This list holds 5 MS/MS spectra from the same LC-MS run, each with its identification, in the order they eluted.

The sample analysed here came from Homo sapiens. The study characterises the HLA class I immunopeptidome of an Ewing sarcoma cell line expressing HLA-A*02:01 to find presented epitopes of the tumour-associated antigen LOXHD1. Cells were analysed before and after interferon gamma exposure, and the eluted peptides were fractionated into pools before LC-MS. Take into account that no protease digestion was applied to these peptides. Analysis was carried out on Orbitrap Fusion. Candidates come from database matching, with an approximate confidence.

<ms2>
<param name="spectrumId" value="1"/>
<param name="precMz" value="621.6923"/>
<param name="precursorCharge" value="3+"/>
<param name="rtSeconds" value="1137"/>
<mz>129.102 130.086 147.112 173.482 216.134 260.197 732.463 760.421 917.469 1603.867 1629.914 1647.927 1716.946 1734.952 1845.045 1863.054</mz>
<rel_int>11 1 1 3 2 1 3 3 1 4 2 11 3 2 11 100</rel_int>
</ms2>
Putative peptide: SKKDKNTDTLSKKELK, probability 0.90
Modified residues: none | Precursor mass error: +4.2 ppm | Share of listed intensity explained: 90% | Protein match: Filaggrin (FLG, P20930) | Position in protein: 19-34 | Order not shown by the fragments: S1-K2, D4-D8, T9-L10, S11-E14
Fragment matches: 129.10 y1-H2O; 130.09 y1-NH3; 147.11 y1; 216.13 b2; 260.20 y2; 732.46 y6; 760.42 y13++; 917.47 b8; 1603.87 b14; 1629.91 y14-H2O; 1647.93 y14; 1716.95 b15; 1863.05 parent

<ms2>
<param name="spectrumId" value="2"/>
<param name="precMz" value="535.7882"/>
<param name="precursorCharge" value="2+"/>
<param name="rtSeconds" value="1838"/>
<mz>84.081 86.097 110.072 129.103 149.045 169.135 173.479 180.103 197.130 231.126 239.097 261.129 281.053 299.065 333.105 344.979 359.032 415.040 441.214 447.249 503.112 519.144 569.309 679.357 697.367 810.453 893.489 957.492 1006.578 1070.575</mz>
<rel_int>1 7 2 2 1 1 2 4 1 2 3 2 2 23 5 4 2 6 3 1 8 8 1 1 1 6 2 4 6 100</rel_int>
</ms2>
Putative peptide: IM[Oxidation]IQKHDGI, probability 0.90
Modified residues: oxidation on M2 | Precursor mass error: +2.6 ppm | Share of listed intensity explained: 63% | Protein match: Ragulator complex protein LAMTOR5 (LAMTOR5, O43504) | Position in protein: 74-82 | Order not shown by the fragments: H6-I9
Fragment matches: 84.08 imm K-NH3; 86.10 imm L/I; 110.07 imm H; 197.13 b2-CH4SO; 261.13 b2; 441.21 y4; 569.31 y5; 679.36 y6-H2O; 697.37 y6; 810.45 y7; 893.49 y8-CH4SO; 957.49 y8; 1070.58 parent

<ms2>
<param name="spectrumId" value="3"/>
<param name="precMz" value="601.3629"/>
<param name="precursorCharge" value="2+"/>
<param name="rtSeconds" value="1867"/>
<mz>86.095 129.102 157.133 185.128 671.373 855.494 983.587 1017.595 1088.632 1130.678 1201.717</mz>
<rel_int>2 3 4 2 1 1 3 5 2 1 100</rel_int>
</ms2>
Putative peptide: ALADDKKLKSI, probability 0.85 or LALADDKKLKS, probability 0.05
More than one peptide fits the precursor and some of the fragments.
Modified residues: none | Precursor mass error: +2.9 ppm | Share of listed intensity explained: 95% | Protein match: Core histone macro-H2A.1 (MACROH2A1, O75367) | Position in protein: 296-306 | Order not shown by the fragments: A3-L8, S10-I11
Fragment matches for the first candidate: 86.10 imm L/I; 157.13 a2; 185.13 b2; 855.49 b8; 983.59 b9; 1017.60 y9; 1130.68 y10; 1201.72 parent

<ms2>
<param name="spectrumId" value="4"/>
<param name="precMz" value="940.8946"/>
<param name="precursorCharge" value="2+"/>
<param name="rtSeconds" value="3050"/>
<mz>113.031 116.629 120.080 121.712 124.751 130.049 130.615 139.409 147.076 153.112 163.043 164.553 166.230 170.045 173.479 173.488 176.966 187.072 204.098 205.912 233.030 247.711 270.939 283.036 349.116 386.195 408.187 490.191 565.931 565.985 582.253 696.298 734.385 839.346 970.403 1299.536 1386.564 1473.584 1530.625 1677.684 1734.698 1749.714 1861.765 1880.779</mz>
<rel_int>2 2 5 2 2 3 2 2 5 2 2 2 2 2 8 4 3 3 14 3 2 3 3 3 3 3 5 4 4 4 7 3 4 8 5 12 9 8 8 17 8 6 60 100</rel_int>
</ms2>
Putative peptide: [Gln->pyro-Glu]-QSSGFGQHGTGSGQSSGFGQ, probability 0.90
Modified residues: cyclisation to pyroglutamate on the N-terminus | Precursor mass error: +1.3 ppm | Share of listed intensity explained: 62% | Protein match: Filaggrin-2 (FLG2, Q5D862) | Position in protein: 1047-1066 | Order not shown by the fragments: Q1-F5, G6-T10, G11-Q14
Fragment matches: 120.08 imm F; 130.05 y1-NH3; 147.08 y1; 187.07 y2-NH3; 204.10 y2; 408.19 y4; 490.19 b5; 582.25 y6; 696.30 y15++; 839.35 b18++; 970.40 b10; 1299.54 b14; 1386.56 b15; 1473.58 b16; 1530.63 b17; 1677.68 b18; 1734.70 b19; 1880.78 parent

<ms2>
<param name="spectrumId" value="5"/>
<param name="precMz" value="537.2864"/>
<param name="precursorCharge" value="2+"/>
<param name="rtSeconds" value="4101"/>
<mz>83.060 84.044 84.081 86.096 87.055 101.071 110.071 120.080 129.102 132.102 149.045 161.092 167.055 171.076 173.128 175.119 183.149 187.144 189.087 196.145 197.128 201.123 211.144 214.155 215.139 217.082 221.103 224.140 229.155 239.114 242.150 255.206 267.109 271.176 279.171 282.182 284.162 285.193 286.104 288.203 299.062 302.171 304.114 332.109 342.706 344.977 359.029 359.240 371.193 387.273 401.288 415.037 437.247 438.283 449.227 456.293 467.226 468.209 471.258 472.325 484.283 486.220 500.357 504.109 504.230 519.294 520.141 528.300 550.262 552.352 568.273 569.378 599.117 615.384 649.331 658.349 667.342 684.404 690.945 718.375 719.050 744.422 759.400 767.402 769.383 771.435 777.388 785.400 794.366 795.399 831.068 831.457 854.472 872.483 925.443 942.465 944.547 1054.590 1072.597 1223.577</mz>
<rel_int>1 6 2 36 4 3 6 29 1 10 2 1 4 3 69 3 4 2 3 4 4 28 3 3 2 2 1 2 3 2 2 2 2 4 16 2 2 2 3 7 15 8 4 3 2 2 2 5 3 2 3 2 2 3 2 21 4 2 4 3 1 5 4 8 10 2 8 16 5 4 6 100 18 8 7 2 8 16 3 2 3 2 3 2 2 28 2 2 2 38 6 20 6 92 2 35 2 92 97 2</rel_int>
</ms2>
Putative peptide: SLEHTVQFL, probability 0.99
Modified residues: none | Precursor mass error: +2.7 ppm | Share of listed intensity explained: 31% | Protein match: NEDD4-binding protein 2 (N4BP2, Q86UW6) | Position in protein: 1551-1559 | Order not shown by the fragments: S1-L2, E3-H4
Fragment matches: 84.04 imm E-H2O; 86.10 imm L/I; 101.07 imm Q; 110.07 imm H; 120.08 imm F; 132.10 y1; 173.13 a2; 201.12 b2; 279.17 y2; 302.17 a3; 467.23 b4; 550.26 b5-H2O; 568.27 b5; 649.33 b6-H2O; 667.34 b6; 767.40 a7; 777.39 b7-H2O; 795.40 b7; 925.44 b8-NH3; 942.47 b8
Probably mixed in: SLTSDPLARL, charge 2, m/z 536.80; its peaks: 288.20 y2; 359.24 y3; 472.33 y4; 504.23 b5; 569.38 y5; 684.40 y6; 771.44 y7; 785.40 b8; 872.48 y8